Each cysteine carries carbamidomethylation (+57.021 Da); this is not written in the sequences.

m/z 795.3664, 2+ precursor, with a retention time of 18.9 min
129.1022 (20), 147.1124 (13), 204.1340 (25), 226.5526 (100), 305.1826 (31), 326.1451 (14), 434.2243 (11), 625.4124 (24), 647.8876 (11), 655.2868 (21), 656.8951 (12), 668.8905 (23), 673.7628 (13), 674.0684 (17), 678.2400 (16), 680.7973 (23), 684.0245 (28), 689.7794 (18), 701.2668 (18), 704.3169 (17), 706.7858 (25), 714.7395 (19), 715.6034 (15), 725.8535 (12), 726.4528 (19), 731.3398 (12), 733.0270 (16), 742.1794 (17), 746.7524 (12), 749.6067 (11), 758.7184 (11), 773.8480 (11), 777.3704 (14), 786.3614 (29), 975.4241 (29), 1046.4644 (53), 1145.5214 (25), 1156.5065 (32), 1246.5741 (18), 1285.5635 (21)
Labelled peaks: 147.1124 y1, 204.1340 y2, 305.1826 y3, 434.2243 y4, 975.4241 y9, 1046.4644 y10, 1145.5214 y11, 1246.5741 y12, 731.3398 y14 2+, 1156.5065 b12, 1285.5635 b13, 129.1022 y1-H2O, 326.1451 b4-H2O, 786.3614 p-H2O 2+
Putative peptide: AGTNTVATTTTDETGK and a sodium ion in place of a proton (+21.982 Da), position not fixed by the fragments (prob. 0.90)
Protein match: Uncharacterized protein (Ferpe_1343, H9UD27); Protein positions: 331-346; Protein's organism: Fervidobacterium pennivorans; Observed mass: 1588.718 Da

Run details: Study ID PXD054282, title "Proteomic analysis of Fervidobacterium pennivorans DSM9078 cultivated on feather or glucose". The sample under study is from Fervidobacterium pennivorans DSM 9078. Enzyme used for proteolysis: trypsin. Data were collected on Orbitrap Exploris 480.